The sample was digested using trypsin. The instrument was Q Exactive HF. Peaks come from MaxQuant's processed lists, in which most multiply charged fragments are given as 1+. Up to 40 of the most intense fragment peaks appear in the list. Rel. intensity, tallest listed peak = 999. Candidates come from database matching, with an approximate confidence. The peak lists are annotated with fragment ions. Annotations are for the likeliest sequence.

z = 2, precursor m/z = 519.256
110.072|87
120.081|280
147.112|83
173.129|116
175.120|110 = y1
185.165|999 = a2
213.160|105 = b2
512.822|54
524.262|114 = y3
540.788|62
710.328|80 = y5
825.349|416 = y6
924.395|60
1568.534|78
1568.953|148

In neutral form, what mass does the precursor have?
That works out to 1036.497 Da: (m/z − 1.00728) × 2.

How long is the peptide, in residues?
Residues: 8.

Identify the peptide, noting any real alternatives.
LVDADYWR
Reliability: 0.99
Not ruled out: nothing close

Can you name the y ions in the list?
y1, y3, y5 and y6.